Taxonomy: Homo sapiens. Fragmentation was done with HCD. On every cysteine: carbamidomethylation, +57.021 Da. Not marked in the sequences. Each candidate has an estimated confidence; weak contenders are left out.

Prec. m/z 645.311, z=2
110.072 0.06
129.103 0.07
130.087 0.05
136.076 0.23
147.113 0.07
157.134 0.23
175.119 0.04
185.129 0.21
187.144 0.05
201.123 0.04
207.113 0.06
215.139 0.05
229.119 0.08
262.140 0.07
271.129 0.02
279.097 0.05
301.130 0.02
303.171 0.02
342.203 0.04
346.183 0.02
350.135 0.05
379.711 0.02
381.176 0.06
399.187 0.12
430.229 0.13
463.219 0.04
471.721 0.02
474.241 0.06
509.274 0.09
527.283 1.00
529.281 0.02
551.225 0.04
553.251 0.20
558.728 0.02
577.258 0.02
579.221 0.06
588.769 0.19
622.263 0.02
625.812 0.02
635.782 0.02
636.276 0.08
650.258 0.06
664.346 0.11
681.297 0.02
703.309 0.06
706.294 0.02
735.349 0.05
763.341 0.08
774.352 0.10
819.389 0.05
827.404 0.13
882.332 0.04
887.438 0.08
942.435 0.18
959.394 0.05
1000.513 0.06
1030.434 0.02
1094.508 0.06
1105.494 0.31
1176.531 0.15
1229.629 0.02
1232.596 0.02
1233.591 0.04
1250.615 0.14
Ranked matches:
  IAYDYHPPADK	0.99
Chemical formula: C60H84N14O18
Calculated mass: 1288.6088 Da
Protein match: Histone-lysine N-methyltransferase SETDB1 (SETDB1, Q15047)
Protein positions: 247-257
Organism: Homo sapiens
Precursor neutral mass: 1288.607 Da
Stretches of unproven order: P8-A9
Ion assignments: 110.072 Imm-H; 129.103 y1-H2O; 130.087 y1-NH3; 136.076 Imm-Y; 147.113 y1; 157.134 a2; 185.129 b2; 262.140 y2; 279.097 internal-YD; 301.130 internal-YH; 350.135 internal-AYD; 381.176 internal-PPAD; 430.229 y4; 463.219 b4; 471.721 y8++; 509.274 y5-H2O; 527.283 y5; 553.251 y9++; 579.221 internal-YDYH; 588.769 y10++; 664.346 y6; 735.349 a6; 763.341 b6; 827.404 y7; 942.435 y8; 1105.494 y9; 1176.531 y10